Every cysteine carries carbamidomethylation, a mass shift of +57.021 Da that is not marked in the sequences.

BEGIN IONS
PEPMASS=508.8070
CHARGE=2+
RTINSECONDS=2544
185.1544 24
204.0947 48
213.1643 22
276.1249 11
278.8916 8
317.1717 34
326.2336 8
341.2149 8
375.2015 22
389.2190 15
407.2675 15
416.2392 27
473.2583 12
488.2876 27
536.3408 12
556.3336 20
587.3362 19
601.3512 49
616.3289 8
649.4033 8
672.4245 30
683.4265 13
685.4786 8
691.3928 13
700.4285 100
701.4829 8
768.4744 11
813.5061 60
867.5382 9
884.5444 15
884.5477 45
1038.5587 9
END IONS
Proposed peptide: VLLFQVIAGG
Confidence in the match: 99%
Modified residues: none
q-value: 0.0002
Protein: Sulfur carrier protein ThiS (thiS, A0A2X3CSR4)
Residues: 108-117
Taxon: Klebsiella pneumoniae
Precursor neutral mass: 1015.599 Da
Order not shown by the fragments: V1-L2, F4-Q5
Matched peaks:
| m/z | ion |
|---|---|
| 185.1544 | a2+ |
| 204.0947 | y3+ |
| 213.1643 | b2+ |
| 276.1249 | int(FQ) |
| 317.1717 | y4+ |
| 326.2336 | b3+ |
| 341.2149 | int(QVI) |
| 375.2015 | int(FQV) |
| 416.2392 | y5+ |
| 601.3512 | b5+ |
| 672.4245 | a6+ |
| 683.4265 | b6-NH3+ |
| 691.3928 | y7+ |
| 700.4285 | b6+ |
| 813.5061 | b7+ |
| 867.5382 | b8-NH3+ |
| 884.5477 | b8+ |

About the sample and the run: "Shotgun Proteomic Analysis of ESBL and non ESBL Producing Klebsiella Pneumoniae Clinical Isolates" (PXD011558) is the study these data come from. The biological material was derived from Klebsiella pneumoniae subsp. pneumoniae KP5-1. Proteolytic enzyme: trypsin. Measured on TripleTOF 5600.